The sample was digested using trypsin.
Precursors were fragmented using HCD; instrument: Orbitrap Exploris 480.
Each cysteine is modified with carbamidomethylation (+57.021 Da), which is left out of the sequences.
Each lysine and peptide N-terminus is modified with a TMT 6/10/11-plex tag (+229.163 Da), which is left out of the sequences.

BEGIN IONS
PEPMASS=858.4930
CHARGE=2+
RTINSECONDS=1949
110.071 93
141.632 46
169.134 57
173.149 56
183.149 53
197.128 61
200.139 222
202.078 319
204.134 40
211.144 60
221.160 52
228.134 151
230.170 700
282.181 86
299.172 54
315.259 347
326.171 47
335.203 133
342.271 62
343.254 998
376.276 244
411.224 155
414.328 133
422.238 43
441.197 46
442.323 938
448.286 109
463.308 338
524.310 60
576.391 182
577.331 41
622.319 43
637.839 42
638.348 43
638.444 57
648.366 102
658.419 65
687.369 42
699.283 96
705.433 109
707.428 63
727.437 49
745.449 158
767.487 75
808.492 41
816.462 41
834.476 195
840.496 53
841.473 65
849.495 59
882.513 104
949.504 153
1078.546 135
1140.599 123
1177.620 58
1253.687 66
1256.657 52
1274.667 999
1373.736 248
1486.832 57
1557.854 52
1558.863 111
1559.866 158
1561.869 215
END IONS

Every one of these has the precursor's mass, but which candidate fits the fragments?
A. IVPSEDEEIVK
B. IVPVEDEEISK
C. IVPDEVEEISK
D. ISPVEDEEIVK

Best fit: B

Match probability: 99%
Fragment matches:
376.276	y1
463.308	y2
576.391	y3
705.433	y4
834.476	y5
949.504	y6
1078.546	y7
1177.620	y8
1274.667	y9
637.839	y9(2+)
1373.736	y10
687.369	y10(2+)
343.254	b1
442.323	b2
638.444	b4
767.487	b5
882.513	b6
1140.599	b8
1253.687	b9
816.462	y5-H2O
1256.657	y9-H2O
315.259	a1
414.328	a2
849.495	p-H2O(2+)
169.134	VP-CO internal
197.128	VP internal
326.171	PVE internal
441.197	PVED internal
699.283	PVEDEE internal
230.170	whole tag